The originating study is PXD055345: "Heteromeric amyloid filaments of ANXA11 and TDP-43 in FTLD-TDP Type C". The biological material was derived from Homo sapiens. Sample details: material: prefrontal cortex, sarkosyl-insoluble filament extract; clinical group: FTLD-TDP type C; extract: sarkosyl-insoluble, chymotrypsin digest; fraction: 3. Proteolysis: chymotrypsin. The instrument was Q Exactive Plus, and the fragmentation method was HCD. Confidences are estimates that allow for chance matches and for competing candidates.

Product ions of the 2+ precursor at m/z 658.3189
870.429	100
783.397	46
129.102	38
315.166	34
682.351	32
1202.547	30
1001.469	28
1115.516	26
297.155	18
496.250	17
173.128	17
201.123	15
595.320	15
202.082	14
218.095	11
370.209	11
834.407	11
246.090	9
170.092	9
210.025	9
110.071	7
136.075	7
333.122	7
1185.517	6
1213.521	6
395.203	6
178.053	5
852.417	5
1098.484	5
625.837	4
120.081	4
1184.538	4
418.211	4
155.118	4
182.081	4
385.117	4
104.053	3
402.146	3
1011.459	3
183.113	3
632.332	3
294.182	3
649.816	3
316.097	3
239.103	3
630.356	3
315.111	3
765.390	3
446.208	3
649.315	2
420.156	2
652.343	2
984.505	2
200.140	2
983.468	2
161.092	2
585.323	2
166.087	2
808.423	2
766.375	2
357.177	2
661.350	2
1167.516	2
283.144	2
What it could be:
#1 ISNMSTSVTRGY: firm, 99%
Modifications: none | Chemical formula: C54H90N16O20S | Calculated mass: 1314.6238 Da | Backbone bonds with an ion: 11 of 11 | Observed mass: 1314.623 Da | Order taken from the database: none
Ion assignments: 870.429: y8 | 783.397: y7 | 315.166: b3 | 682.351: y6 | 1202.547: y11 | 1001.469: y9 | 1115.516: y10 | 297.155: b3-H2O | 496.250: y4 | 173.128: a2 | 201.123: b2 | 595.320: y5 | 202.082: internal SN | 218.095: internal NM-CO | 246.090: internal NM | 136.075: Imm-Y | 333.122: internal SNM | 1185.517: y11-NH3 | 395.203: y3 | 852.417: y8-H2O | 1098.484: y10-NH3 | 1184.538: y11-H2O | 418.211: a4 | 182.081: y1 | 104.053: Imm-M | 183.113: b2-H2O | 649.816: parent-H2O++ isotope | 239.103: y2 | 315.111: internal SNM-H2O | 765.390: y7-H2O | 446.208: b4 | 649.315: parent-H2O++ | 420.156: internal SNMS | 983.468: y9-H2O | 766.375: y7-NH3